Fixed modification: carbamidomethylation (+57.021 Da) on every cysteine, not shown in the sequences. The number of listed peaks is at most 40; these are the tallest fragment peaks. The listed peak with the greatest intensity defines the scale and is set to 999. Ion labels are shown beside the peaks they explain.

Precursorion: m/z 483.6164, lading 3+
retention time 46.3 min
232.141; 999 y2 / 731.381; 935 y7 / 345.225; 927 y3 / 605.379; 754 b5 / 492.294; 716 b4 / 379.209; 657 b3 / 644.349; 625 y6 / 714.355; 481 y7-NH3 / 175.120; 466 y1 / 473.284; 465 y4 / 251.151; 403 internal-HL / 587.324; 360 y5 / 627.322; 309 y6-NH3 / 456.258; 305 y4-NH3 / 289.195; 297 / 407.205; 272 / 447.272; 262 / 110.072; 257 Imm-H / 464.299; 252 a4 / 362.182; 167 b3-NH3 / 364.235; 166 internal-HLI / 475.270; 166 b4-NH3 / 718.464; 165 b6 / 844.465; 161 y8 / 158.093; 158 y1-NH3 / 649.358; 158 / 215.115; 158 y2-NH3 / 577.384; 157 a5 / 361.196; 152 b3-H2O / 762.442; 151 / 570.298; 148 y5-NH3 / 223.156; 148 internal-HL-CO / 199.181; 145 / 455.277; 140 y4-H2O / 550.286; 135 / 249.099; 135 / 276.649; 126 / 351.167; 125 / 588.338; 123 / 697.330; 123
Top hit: LQHLILSGNQLGR 0.98
Modifications: none; Formula: C63H109N21O18; Calculated monoisotopic mass: 1447.8259 Da; Matched intensity: 84%; Protein's organism: Homo sapiens

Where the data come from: The sample was sourced from Homo sapiens. The peptide ions were fragmented by HCD.